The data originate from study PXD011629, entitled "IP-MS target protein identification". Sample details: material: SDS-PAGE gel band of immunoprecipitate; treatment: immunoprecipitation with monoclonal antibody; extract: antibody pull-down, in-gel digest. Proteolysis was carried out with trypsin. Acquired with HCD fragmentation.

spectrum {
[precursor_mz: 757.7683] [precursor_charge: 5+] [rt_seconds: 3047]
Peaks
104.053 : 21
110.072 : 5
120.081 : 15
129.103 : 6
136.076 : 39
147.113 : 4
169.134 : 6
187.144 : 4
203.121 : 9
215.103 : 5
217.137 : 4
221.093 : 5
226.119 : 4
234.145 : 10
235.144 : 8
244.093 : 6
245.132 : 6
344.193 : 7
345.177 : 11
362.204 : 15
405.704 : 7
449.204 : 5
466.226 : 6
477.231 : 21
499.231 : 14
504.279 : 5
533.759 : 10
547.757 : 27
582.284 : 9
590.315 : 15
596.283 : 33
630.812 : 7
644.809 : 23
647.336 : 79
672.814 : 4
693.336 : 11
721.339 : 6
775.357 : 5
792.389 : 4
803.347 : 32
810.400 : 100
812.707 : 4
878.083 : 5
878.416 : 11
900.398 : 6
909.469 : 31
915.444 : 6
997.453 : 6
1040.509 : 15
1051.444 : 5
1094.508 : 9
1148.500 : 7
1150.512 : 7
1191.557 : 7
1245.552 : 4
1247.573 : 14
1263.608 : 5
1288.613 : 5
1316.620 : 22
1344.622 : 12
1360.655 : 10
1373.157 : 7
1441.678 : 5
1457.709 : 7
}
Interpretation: YGPQYGHPPPPPPPPEYGPHADSPVLMVYGLDQSK (confidence 0.99)
PTMs: none
Molecular formula: C176H250N42O50S
Mass error: +0.5 ppm
Share of listed intensity explained: 78%
Backbone bonds with an ion: 19 of 34
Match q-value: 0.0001
Protein's organism: Homo sapiens
Neutral mass: 3783.805 Da
Labelled peaks: y7+ at 810.400 | y6+ at 647.336 | imm. Y at 136.076 | b11++ at 596.283 | b7+ at 803.347 | y8+ at 909.469 | b10++ at 547.757 | b12++ at 644.809 | b25++ at 1316.620 | imm. M at 104.053 | y4+ at 477.231 | y3+ at 362.204 | y9+ at 1040.509 | y5+ at 590.315 | b9++ at 499.231 | y3-NH3+ at 345.177 | b25+++ isotope at 878.416 | b13++ at 693.336 | y2+ at 234.145 | b10+ at 1094.508 | b11+ at 1191.557 | b26++ at 1373.157 | y7++ at 405.704 | y3-H2O+ at 344.193 | LM internal at 245.132 | y1-H2O+ at 129.103 | b9+ at 997.453 | b8+ at 900.398 | DQ internal at 244.093 | b25+++ at 878.083 | b12+ at 1288.613 | YGLD internal at 449.204 | b2+ at 221.093 | a7+ at 775.357 | imm. H at 110.072 | PQ internal at 226.119 | b23+++ at 812.707 | y7-H2O+ at 792.389 | y1+ at 147.113 | LM-CO internal at 217.137